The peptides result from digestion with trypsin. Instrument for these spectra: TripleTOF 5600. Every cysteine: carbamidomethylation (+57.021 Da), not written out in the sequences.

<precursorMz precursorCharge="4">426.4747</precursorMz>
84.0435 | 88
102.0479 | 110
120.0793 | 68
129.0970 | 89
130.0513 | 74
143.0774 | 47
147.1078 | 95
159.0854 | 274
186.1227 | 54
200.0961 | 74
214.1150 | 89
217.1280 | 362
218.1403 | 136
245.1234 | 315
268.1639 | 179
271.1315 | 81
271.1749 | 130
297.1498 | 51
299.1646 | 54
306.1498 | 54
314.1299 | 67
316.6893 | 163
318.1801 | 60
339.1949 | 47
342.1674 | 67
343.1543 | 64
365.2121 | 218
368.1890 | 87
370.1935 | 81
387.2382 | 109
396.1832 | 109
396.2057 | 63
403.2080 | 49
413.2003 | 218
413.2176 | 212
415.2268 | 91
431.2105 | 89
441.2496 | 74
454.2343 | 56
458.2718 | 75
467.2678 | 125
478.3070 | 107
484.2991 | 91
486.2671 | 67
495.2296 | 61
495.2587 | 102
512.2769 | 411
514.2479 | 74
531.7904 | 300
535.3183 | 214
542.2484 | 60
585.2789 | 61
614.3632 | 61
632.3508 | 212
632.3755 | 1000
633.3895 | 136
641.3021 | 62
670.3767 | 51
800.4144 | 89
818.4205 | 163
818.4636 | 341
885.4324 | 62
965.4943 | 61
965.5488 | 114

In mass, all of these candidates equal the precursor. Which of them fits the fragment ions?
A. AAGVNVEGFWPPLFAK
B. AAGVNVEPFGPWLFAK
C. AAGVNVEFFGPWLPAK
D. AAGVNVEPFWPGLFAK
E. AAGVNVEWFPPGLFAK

Select D (AAGVNVEPFWPGLFAK). Matches (b and y ions) = 5 for A, 7 for B, 4 for C, 11 for D and 9 for E.

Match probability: 99%
Explained peaks: y6 at 632.3755 | b6 at 512.2769 | y7 at 818.4636 | y9++ at 531.7904 | y3 at 365.2121 | y5 at 535.3183 | b5 at 413.2176 | y5++ at 268.1639 | y6++ at 316.6893 | a4 at 271.1749 | b5-NH3 at 396.1832 | y4 at 478.3070 | b6-NH3 at 495.2587 | immonium E-H2O at 84.0435 | immonium F at 120.0793 | int PGLFA at 486.2671 | b9 at 885.4324 | int PFWPG at 585.2789 | int GLF at 318.1801 | b4 at 299.1646